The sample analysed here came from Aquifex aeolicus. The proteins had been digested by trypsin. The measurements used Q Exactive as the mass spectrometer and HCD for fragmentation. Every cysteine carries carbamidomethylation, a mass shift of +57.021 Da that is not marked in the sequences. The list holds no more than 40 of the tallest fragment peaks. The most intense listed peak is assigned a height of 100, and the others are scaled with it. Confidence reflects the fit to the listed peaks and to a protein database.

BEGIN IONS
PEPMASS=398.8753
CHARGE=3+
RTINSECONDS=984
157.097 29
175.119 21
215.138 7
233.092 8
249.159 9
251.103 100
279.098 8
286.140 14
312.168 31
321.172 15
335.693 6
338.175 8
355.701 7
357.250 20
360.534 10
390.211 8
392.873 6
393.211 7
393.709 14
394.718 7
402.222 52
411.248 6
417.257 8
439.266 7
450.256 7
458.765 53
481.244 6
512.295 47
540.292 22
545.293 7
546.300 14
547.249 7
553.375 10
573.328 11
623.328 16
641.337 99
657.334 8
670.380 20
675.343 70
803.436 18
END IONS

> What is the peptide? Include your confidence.
DYIKEENRK (0.99)

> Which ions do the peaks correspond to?
251.103 = a2+ | 279.098 = b2+ | 338.175 = y5++ | 360.534 = y8+++ | 392.873 = p-H2O+++ | 393.211 = p-H2O+++ M+1 | 393.709 = y6-NH3++ | 402.222 = y6++ | 417.257 = y3+ | 450.256 = y7-NH3++ | 458.765 = y7++ | 540.292 = y8++ | 546.300 = y4+ | 657.334 = y5-H2O+ | 675.343 = y5+ | 803.436 = y6+